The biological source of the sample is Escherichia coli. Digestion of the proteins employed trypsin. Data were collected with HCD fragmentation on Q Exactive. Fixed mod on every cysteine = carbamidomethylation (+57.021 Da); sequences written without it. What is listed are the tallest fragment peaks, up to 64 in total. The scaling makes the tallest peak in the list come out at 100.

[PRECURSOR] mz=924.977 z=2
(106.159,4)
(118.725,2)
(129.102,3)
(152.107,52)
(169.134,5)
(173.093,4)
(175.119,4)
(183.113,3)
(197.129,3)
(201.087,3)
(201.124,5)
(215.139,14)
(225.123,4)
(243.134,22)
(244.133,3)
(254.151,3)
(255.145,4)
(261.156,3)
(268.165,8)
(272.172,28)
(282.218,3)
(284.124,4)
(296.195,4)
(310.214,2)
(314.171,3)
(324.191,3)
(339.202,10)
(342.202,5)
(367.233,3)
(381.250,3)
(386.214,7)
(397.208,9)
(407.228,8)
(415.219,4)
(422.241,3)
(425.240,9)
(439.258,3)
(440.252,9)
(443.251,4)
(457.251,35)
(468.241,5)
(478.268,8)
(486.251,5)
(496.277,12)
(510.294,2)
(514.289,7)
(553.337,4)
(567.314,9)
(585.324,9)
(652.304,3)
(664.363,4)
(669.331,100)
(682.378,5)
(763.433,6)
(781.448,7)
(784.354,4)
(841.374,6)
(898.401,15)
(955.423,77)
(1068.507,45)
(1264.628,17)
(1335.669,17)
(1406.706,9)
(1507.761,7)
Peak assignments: 175.119 = y1 | 272.172 = y2 | 386.214 = y3 | 457.251 = y4 | 669.331 = y6 | 784.354 = y7 | 841.374 = y8 | 898.401 = y9 | 955.423 = y10 | 1068.507 = y11 | 1264.628 = y12 | 1335.669 = y13 | 1406.706 = y14 | 1507.761 = y15 | 243.134 = b2 | 342.202 = b3 | 443.251 = b4 | 514.289 = b5 | 585.324 = b6 | 781.448 = b7 | 255.145 = y2-NH3 | 652.304 = y6-NH3 | 225.123 = b2-H2O | 324.191 = b3-H2O | 425.240 = b4-H2O | 496.277 = b5-H2O | 567.314 = b6-H2O | 763.433 = b7-H2O | 215.139 = a2 | 173.093 = internal TA | 183.113 = internal VT-H2O | 201.124 = internal VT | 268.165 = internal AK(cr) | 282.218 = internal K(cr)L-CO | 284.124 = internal PDA | 310.214 = internal K(cr)L | 339.202 = internal AAK(cr) | 367.233 = internal K(cr)LG | 381.250 = internal AK(cr)L | 440.252 = internal TAAK(cr)
Candidate sequences: {"ELVTAAK(cr)LGGGDPDANPR": 0.99}
Chemical formula: C79H129N23O28; Theoretical neutral mass: 1847.9377 Da; Protein: Probable transcriptional regulatory protein YebC (yebC, P67176); Position in protein: 31-48; Species: Escherichia coli; Order taken from the database: E1-L2, P13-D14